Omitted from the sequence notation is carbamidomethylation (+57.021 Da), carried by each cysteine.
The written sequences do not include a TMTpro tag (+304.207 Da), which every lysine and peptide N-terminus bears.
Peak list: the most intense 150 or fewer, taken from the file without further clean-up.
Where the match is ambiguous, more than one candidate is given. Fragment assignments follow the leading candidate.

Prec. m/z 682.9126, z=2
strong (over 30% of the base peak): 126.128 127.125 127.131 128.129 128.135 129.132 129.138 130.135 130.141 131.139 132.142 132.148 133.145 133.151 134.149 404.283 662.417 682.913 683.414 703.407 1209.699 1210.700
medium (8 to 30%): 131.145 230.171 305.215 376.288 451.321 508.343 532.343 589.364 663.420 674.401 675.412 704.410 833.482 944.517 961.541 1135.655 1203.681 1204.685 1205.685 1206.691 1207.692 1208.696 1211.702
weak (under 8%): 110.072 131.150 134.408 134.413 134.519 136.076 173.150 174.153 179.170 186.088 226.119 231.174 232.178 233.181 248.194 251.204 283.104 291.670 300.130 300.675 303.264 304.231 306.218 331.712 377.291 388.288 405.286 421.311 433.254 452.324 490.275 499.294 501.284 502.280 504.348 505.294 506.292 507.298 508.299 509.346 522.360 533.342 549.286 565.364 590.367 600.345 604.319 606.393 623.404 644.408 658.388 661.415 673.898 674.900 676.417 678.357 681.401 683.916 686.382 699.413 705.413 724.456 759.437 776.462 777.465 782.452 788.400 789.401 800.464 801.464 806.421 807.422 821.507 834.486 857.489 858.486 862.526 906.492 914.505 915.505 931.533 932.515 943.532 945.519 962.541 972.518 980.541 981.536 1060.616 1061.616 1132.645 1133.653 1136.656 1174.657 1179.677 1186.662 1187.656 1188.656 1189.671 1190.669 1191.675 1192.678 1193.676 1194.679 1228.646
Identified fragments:
126.13: reporter ion
127.13: reporter ion
127.13: reporter ion
128.13: reporter ion
128.14: reporter ion
129.13: reporter ion
129.14: reporter ion
130.14: reporter ion
130.14: reporter ion
131.14: reporter ion
131.15: reporter ion
131.15: reporter ion
132.14: reporter ion
132.15: reporter ion
133.15: reporter ion
133.15: reporter ion
134.15: reporter ion
186.09: int(QG)
300.13: int(QGN)
305.22: cleaved tag
306.22: cleaved tag 13C
331.71: y4++
376.29: a1
377.29: a1 13C
404.28: b1
405.29: b1 13C
451.32: y1
452.32: y1 13C
504.35: a2
508.34: y2
509.35: y2 13C
532.34: b2
533.34: b2 13C
565.36: y3
589.36: b3
590.37: b3 13C
644.41: y4-H2O
662.42: y4
663.42: y4 13C
674.40: parent-NH3++
674.90: parent-NH3++ 13C
675.41: a4
676.42: a4 13C
682.91: parent++
683.41: parent++ 13C
683.92: parent++ 13C2
686.38: b4-NH3
703.41: b4
704.41: b4 13C
705.41: b4 13C2
759.44: y5-NH3
776.46: y5
777.47: y5 13C
782.45: b5-H2O
800.46: b5
801.46: b5 13C
833.48: y6
834.49: y6 13C
857.49: b6
858.49: b6 13C
914.51: b7
915.51: b7 13C
944.52: y7-NH3
945.52: y7-NH3 13C
961.54: y7
962.54: y7 13C
Ranked matches:
1. VQGNPGGK (confident, 99%)
Modifications: only the fixed ones | Elemental formula: C47[13C]14H103N13[15N]4O17 | Calculated mass: 1363.8069 Da | Bonds covered: 7 of 7 | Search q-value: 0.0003 | Protein: Lipoma-preferred partner (LPP, Q93052) | Protein's organism: Homo sapiens | Measured neutral mass: 1363.811 Da | Order not shown by the fragments: none

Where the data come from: Sample organism: Homo sapiens. Sample conditions: material: cells; health: childhood B cell precursor acute lymphoblastic leukemia; extract: soluble protein after heat treatment; fraction: 57. For digestion, trypsin was used. Mass spectrometer: Q Exactive HF. Fragmentation method: HCD.